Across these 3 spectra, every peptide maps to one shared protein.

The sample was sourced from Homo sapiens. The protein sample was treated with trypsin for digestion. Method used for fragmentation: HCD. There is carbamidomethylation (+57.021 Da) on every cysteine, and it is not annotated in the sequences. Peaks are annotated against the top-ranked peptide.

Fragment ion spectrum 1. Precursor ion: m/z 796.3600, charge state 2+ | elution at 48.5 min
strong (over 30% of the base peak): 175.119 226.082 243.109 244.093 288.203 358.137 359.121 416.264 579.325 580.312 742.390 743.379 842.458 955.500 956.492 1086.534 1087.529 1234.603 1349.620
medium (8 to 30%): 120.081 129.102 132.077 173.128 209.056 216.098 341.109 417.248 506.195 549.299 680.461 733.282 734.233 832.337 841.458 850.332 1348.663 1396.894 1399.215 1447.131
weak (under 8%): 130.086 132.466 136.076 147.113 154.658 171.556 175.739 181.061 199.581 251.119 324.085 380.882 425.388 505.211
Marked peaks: 120.08 imm. F, 136.08 imm. Y, 175.12 y1, 216.10 int. QD-28, 226.08 b2-17, 243.11 b2, 244.09 int. QD, 288.20 y2, 341.11 b3-17, 358.14 b3, 416.26 y3, 505.21 b4, 579.33 y4, 742.39 y5, 832.34 b7-18, 841.46 y6, 850.33 b7, 956.49 y7, 1087.53 y8, 1234.60 y9, 1349.62 y10
Candidate: NQDFMN(deam)VYYQIR
Reliability: very likely

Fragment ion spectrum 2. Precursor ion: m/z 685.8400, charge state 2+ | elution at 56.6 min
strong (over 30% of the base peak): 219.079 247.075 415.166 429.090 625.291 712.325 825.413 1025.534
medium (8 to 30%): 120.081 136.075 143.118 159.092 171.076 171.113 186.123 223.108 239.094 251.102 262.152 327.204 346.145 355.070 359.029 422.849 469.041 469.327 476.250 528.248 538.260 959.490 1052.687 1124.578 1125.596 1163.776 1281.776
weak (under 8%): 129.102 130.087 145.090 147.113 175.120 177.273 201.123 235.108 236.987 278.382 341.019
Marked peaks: 120.08 imm. F, 175.12 y1, 201.12 int. SI, 219.08 a2, 235.11 int. SF, 247.08 b2, 262.15 y2, 346.15 b3, 415.17 b4-18, 528.25 b5-18, 538.26 y4, 625.29 y5, 712.33 y6, 825.41 y7, 1025.53 y9, 1124.58 y10
Candidate: N(deam)MVSILSSFESR
Reliability: very likely

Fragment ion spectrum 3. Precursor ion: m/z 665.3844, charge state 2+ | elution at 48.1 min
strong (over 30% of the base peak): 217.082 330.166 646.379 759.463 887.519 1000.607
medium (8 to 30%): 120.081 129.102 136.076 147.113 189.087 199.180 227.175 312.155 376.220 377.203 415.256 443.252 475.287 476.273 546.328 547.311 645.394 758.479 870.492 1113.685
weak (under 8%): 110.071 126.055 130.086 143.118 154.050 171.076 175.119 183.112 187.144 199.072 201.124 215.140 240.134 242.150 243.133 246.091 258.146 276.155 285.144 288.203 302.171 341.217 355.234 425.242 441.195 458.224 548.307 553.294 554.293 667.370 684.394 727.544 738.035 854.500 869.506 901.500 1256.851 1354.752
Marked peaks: 129.10 y1-18, 130.09 y1-17, 147.11 y1, 183.11 int. VT-18, 189.09 a2, 199.07 b2-18, 199.18 int. LI-28, 201.12 int. VT, 215.14 int. EL-28, 217.08 b2, 227.18 int. LI, 242.15 int. IQ, 243.13 int. EL, 258.15 y2-18, 276.16 y2, 302.17 a3, 312.16 b3-18, 330.17 b3, 341.22 int. QLV, 355.23 int. LIQ, 377.20 y3, 415.26 a4, 425.24 b4-18, 443.25 b4, 476.27 y4, 547.31 y5, 553.29 b5-18, 646.38 y6, 667.37 b6-17, 684.39 b6, 759.46 y7, 854.50 b8, 869.51 y8-18, 870.49 y8-17, 887.52 y8, 1000.61 y9, 1113.69 y10
Candidate: SELIQLVAVTQ(deam)K
Reliability: near certain

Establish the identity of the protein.
Exocyst complex component 7 (EXOC7, Q9UPT5).

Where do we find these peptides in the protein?
NMVSILSSFESR (41-52), NQDFMNVYYQIR (212-223), SELIQLVAVTQK (591-602).

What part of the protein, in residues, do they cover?
The protein has 735 residues and they cover 36 of them (5%).